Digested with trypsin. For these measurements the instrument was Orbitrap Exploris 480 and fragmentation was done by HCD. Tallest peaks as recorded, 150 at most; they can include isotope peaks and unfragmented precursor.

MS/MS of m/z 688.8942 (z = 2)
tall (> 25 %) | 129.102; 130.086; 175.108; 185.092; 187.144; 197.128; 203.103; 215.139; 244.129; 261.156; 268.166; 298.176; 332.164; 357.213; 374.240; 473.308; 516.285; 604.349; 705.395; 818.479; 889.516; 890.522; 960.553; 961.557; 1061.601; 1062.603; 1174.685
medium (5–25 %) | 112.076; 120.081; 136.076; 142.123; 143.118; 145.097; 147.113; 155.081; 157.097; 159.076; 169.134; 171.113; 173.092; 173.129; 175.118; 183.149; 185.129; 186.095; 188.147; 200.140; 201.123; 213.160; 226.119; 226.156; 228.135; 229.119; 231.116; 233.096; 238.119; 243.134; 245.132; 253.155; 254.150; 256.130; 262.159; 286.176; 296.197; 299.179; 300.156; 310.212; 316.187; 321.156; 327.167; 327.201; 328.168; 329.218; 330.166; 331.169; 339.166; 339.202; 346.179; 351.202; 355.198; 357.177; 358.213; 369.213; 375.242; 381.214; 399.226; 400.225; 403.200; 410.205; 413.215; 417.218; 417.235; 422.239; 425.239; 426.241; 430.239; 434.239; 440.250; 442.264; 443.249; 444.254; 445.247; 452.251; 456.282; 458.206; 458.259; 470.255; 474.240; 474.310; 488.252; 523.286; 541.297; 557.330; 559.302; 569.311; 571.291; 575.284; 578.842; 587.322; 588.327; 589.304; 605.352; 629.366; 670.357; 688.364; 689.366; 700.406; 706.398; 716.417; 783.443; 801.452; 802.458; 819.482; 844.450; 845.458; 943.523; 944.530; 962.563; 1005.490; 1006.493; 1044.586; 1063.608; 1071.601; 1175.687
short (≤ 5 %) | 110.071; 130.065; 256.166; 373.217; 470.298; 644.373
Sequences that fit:
- TTLTAAITMVLNK (prob. 99%)
Formula: C60H109N15O19S | Calculated mass: 1375.7745 Da | Error: -0.5 ppm | Backbone bonds with an ion: 11 of 12 | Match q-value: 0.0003 | Neutral mass: 1375.774 Da | Residues whose order the peaks leave open: none
Fragment matches: 129.102 [y1-H2O]; 130.086 [y1-NH3]; 145.097 [int TA-CO]; 147.113 [y1]; 155.081 [int TA-H2O]; 173.092 [int TA]; 175.108 [a2]; 185.092 [b2-H2O]; 185.129 [int AI]; 186.095 [b2-H2O M+1]; 187.144 [int TL-CO]; 188.147 [int TL-CO M+1]; 197.128 [int TL-H2O]; 203.103 [b2]; 213.160 [int VL]; 215.139 [int TL]; 228.135 [int LN]; 231.116 [int MV]; 233.096 [int TM]; 244.129 [y2-NH3]; 245.132 [y2-NH3 M+1]; 256.166 [int AAI]; 261.156 [y2]; 262.159 [y2 M+1]; 268.166 [int LTA-H2O]; 286.176 [int LTA]; 298.176 [b3-H2O]; 299.179 [b3-H2O M+1]; 316.187 [b3]; 327.201 [int VLN]; 328.168 [int ITM-H2O]; 332.164 [int TMV]; 346.179 [int ITM]; 357.213 [y3-NH3]; 374.240 [y3]; 375.242 [y3 M+1]; 399.226 [b4-H2O]; 417.218 [int AITM]; 417.235 [b4]; 445.247 [int ITMV]; 456.282 [y4-NH3]; 470.255 [b5-H2O]; 473.308 [y4]; 474.310 [y4 M+1]; 541.297 [b6-H2O]; 559.302 [b6]; 578.842 [y11-H2O^2+]; 587.322 [y5-NH3]; 588.327 [y5-NH3 M+1]; 604.349 [y5]; 605.352 [y5 M+1]; 629.366 [y12-H2O^2+]; 705.395 [y6]; 706.398 [y6 M+1]; 801.452 [y7-NH3]; 802.458 [y7-NH3 M+1]; 818.479 [y7]; 819.482 [y7 M+1]; 889.516 [y8]; 890.522 [y8 M+1]; 943.523 [y9-NH3]; 944.530 [y9-NH3 M+1]; 960.553 [y9]; 961.557 [y9 M+1]; 962.563 [y9 M+2]; 1061.601 [y10]; 1062.603 [y10 M+1]; 1063.608 [y10 M+2]; 1174.685 [y11]; 1175.687 [y11 M+1]
Another precursor seems to contribute: AKFEELTADLVEATLGPTR, charge 3, m/z 687.70; its peaks: 175.118 [y1]; 200.140 [b2]; 373.217 [y3]; 430.239 [y4]; 644.373 [y6]; 844.450 [y8]; 1005.490 [b9]